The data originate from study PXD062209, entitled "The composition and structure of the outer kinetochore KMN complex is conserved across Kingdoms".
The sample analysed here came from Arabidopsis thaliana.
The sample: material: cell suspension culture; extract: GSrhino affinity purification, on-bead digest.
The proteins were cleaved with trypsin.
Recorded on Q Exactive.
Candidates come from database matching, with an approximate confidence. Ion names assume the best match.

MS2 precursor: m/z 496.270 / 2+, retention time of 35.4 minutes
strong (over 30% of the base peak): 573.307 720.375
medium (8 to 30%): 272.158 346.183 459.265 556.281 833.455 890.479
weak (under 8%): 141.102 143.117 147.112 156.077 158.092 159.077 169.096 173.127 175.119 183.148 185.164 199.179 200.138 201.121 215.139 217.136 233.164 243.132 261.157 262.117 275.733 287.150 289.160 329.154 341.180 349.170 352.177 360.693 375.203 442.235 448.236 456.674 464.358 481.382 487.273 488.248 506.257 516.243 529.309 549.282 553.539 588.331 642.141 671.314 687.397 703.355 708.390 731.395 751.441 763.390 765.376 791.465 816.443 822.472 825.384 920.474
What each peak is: y1 +R = 175.119, y2 +N = 289.160, y3 +G = 346.183, y4 +L = 459.265, y5 +N = 573.307, y6 +F = 720.375, y6^2 = 360.693, y7 +I = 833.455, y8 +G = 890.479, b2 +TG = 159.077, b3 +I = 272.158, y1-17 = 158.092, y3-17 = 329.154, y4-17 = 442.235, y5-17 = 556.281, y6-17 = 703.355, y6-17^2 = 352.177, y7-17 = 816.443, b5-17 = 516.243, int. IF-28 = 233.164, int. IF = 261.157, int. FN = 262.117, int. IFN = 375.203
Rank 1: TGIFNLGNR
Confidence: near certain
Close rivals: none
Elemental formula: C43H70N14O13; Share of listed intensity explained: 73%; Bond coverage: 8 of 8; Observed mass: 990.525 Da; Residues whose order the peaks leave open: none